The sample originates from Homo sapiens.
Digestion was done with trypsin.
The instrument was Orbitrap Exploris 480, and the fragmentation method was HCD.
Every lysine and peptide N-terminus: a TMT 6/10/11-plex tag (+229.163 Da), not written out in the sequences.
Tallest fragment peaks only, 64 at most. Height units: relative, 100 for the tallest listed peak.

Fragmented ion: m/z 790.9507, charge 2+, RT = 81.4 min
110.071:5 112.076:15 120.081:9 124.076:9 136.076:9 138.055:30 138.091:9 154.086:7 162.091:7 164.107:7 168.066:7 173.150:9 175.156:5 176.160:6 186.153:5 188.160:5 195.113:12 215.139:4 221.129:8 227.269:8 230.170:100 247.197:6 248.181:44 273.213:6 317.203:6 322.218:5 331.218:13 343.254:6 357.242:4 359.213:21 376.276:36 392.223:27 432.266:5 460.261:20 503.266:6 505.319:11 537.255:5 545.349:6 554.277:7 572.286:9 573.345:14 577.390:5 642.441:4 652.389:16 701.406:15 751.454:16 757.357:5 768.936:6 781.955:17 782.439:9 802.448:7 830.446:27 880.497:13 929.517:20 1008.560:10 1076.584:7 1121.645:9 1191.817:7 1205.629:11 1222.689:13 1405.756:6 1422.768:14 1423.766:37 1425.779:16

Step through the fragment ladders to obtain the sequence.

The precursor, m/z 790.9507 with charge state 2+, has neutral mass 1579.887 Da.

Start at 19.018 (water plus a proton) and follow the y series from the C-terminus:
y1 376.276: +357.258 = K(+229.16)
y2 505.319: +129.043 = E
y3 652.389: +147.070 = F
y4 751.454: +99.065 = V
y5 880.497: +129.043 = E
y6 1008.560: +128.063 = Q
y7 1121.645: +113.085 = L/I
y8 1222.689: +101.044 = T
Spacing between the final y ion and MH+: 358.21 = E with the terminal +229.16

b ladder, read from the N-terminal end, beginning with a proton (1.007):
b1 359.213: +358.206 = E with the terminal +229.16
b2 460.261: +101.048 = T
b3 573.345: +113.084 = L/I
b4 701.406: +128.061 = Q
b5 830.446: +129.040 = E
b6 929.517: +99.071 = V
b7 1076.584: +147.067 = F
b8 1205.629: +129.045 = E
The whole peptide (MH+ - H2O) lies 357.25 above the last b ion, matching K(+229.16)

ETLQEVFEK, calculated mass 1579.886 Da, is the peptide that was matched. The ladders do not distinguish L from I.

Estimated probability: 99%
Annotated peaks: 376.276 = y1; 505.319 = y2; 652.389 = y3; 751.454 = y4; 880.497 = y5; 1008.560 = y6; 1121.645 = y7; 1222.689 = y8; 359.213 = b1; 460.261 = b2; 573.345 = b3; 701.406 = b4; 830.446 = b5; 929.517 = b6; 1076.584 = b7; 1205.629 = b8; 331.218 = a1; 432.266 = a2; 545.349 = a3; 802.448 = a5; 782.439 = p-NH3^2; 120.081 = imm. F; 230.170 = whole tag